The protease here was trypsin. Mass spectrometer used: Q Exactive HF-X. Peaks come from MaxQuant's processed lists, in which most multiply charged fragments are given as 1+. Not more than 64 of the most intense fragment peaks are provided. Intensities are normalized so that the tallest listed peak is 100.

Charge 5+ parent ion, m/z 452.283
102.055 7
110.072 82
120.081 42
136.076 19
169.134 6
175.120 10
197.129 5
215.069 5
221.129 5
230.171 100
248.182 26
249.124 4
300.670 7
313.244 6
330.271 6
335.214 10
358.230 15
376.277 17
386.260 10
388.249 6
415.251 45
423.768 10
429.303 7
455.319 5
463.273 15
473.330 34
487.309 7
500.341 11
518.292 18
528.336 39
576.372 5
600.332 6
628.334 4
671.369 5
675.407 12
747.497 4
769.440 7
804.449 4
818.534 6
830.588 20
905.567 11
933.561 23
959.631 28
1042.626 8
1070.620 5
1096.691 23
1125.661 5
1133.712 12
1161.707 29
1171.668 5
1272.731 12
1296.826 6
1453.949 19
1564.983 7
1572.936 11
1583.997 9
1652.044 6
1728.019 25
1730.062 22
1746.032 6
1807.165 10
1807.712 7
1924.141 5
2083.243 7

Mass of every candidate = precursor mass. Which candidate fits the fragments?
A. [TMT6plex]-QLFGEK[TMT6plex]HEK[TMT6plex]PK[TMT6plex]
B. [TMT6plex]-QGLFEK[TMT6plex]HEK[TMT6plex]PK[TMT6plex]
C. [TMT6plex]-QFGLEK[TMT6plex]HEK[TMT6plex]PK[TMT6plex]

Best fit: B

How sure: 99%
Fragment annotation:
102.055 → E immonium
110.072 → H immonium
120.081 → F immonium
230.171 → whole tag
358.230 → b1
376.277 → y1
415.251 → b2
455.319 → y2-18
473.330 → y2
487.309 → EK[TMT6plex] internal
500.341 → a3
528.336 → b3
675.407 → b4
804.449 → b5
830.588 → y3
959.631 → y4
1096.691 → y5
1133.712 → a6
1161.707 → b6
1453.949 → y6
1564.983 → y7-18
1730.062 → y8